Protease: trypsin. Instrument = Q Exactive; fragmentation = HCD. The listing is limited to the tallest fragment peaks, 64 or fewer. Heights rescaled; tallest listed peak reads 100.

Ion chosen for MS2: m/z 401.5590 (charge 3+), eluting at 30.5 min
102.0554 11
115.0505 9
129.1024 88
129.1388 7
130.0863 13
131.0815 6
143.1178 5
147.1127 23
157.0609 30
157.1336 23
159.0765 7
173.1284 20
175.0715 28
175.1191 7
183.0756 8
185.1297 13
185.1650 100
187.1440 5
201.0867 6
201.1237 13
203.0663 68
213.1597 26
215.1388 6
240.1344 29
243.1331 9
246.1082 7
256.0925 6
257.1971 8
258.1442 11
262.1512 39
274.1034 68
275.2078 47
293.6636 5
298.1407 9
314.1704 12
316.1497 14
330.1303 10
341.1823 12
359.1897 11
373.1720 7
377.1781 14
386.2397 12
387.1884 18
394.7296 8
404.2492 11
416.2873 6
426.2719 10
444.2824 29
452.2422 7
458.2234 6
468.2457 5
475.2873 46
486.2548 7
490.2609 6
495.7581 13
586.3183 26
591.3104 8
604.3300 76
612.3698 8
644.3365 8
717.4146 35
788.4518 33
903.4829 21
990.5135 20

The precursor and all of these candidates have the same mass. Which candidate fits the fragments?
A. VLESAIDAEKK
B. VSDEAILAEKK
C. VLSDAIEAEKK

Option C: VLSDAIEAEKK. Counting the matched b and y ions gives 7 for A, 4 for B and 14 for C.

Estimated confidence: secure, 99%
Interpreted peaks:
mz,ion
147.1127,y1+
275.2078,y2+
404.2492,y3+
475.2873,y4+
604.3300,y5+
717.4146,y6+
788.4518,y7+
394.7296,y7++
903.4829,y8+
452.2422,y8++
990.5135,y9+
495.7581,y9++
213.1597,b2+
486.2548,b5+
129.1024,y1-H2O+
130.0863,y1-NH3+
257.1971,y2-H2O+
386.2397,y3-H2O+
586.3183,y5-H2O+
293.6636,y5-H2O++
468.2457,b5-H2O+
185.1650,a2+
157.1336,internal AI-CO
173.1284,internal LS-CO
175.0715,internal SD-CO
183.0756,internal EA-H2O
185.1297,internal AI
201.0867,internal EA
201.1237,internal LS
203.0663,internal SD
215.1388,internal IE-CO
240.1344,internal EK-H2O
243.1331,internal IE
256.0925,internal SDA-H2O
258.1442,internal EK
274.1034,internal SDA
298.1407,internal LSD-H2O
314.1704,internal AIE
316.1497,internal LSD
330.1303,internal EAE
387.1884,internal LSDA
458.2234,internal EAEK
102.0554,imm(E)